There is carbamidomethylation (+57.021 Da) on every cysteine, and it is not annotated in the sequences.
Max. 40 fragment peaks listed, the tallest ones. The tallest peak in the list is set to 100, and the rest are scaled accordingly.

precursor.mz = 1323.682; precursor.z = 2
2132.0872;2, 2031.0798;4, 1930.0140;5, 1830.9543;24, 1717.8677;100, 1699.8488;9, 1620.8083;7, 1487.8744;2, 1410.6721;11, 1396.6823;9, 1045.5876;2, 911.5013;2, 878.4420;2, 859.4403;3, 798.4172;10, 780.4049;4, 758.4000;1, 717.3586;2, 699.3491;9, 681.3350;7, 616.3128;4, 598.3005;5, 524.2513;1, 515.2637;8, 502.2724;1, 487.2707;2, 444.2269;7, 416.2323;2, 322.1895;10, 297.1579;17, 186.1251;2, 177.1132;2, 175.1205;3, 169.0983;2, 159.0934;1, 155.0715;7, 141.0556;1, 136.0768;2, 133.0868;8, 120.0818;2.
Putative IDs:
1) PAQFATTVLPPIPANSFQLESDFR [secure, 99%]
PTMs: none; Bonds covered: 13 of 23; Species: Homo sapiens; Order not fixed by the main ion series: P1-A2, P11-I12, P13-E20, S21-D22
Peak labels: 120.08 = imm F, 169.10 = b2, 175.12 = y1, 297.16 = b3, 322.19 = y2, 416.23 = a4, 444.23 = b4, 487.27 = a5, 515.26 = b5, 524.25 = y4, 598.30 = b6-H2O, 616.31 = b6, 699.35 = b7-H2O, 717.36 = b7, 798.42 = b8-H2O, 859.44 = y15++, 911.50 = b9-H2O, 1410.67 = y12, 1620.81 = y14, 1699.85 = y15-H2O, 1717.87 = y15, 1830.95 = y16, 1930.01 = y17, 2031.08 = y18, 2132.09 = y19

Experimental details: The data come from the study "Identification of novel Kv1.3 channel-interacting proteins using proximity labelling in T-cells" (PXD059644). The analysed material came from Homo sapiens. Digestion of the proteins employed trypsin. Data acquired on Q Exactive. Processing: isotope clusters collapsed and converted to charge 1; other peaks left as measured.